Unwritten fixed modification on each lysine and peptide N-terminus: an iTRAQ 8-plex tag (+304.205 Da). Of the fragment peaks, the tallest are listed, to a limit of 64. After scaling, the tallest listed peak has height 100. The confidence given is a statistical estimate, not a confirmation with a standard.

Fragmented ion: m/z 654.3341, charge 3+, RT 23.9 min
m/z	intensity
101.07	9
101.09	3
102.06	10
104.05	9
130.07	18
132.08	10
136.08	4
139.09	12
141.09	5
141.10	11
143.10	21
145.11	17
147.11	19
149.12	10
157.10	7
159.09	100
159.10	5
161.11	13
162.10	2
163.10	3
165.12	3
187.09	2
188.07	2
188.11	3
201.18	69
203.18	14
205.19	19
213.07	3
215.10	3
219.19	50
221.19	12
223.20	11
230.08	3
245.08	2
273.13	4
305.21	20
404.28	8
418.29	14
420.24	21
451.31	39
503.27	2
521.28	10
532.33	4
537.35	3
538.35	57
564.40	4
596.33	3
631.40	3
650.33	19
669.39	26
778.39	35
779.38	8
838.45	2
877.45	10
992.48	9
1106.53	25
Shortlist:
#1 DTEQVDNWMSK | 0.99
Modified residues: only the fixed ones
Calculated mass: 1959.9822 Da
Intensity explained: 50%
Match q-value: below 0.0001
Taxon: Acanthochromis polyacanthus
Residues the ladder does not order: none
What each peak is:
101.07	9	immonium Q
101.09	3	unknown
102.06	10	immonium E
104.05	9	immonium M
130.07	18	unknown
132.08	10	unknown
136.08	4	unknown
139.09	12	unknown
141.09	5	unknown
141.10	11	unknown
143.10	21	unknown
145.11	17	unknown
147.11	19	unknown
149.12	10	unknown
157.10	7	unknown
159.09	100	immonium W
159.10	5	unknown
161.11	13	unknown
162.10	2	unknown
163.10	3	unknown
165.12	3	unknown
187.09	2	unknown
188.07	2	unknown
188.11	3	unknown
201.18	69	unknown
203.18	14	unknown
205.19	19	unknown
213.07	3	unknown
215.10	3	internal VD
219.19	50	unknown
221.19	12	unknown
223.20	11	unknown
230.08	3	internal DN
245.08	2	unknown
273.13	4	unknown
305.21	20	cleaved tag
404.28	8	unknown
418.29	14	unknown
420.24	21	b1
451.31	39	y1
503.27	2	b2-H2O
521.28	10	b2
532.33	4	unknown
537.35	3	unknown
538.35	57	y2
564.40	4	unknown
596.33	3	unknown
631.40	3	unknown
650.33	19	b3
669.39	26	y3
778.39	35	b4
779.38	8	unknown
838.45	2	unknown
877.45	10	b5
992.48	9	b6
1106.53	25	b7

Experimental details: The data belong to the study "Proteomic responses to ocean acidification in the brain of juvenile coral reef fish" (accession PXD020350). The sample material stems from Acanthochromis polyacanthus. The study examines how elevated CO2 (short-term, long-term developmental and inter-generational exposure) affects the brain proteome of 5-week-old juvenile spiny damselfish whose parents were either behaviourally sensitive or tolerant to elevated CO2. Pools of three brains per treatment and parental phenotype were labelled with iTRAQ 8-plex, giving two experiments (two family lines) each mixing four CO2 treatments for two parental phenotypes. Experimental condition: material: whole brain; time: juvenile, 5 weeks old; extract: protein, tryptic peptides, SCX fractionated; mixed channels: control and elevated CO2 (short-term, long-term, inter-generational) for sensitive and tolerant parental phenotypes. The protease here was trypsin. The experiment used Q Exactive HF as its mass spectrometer.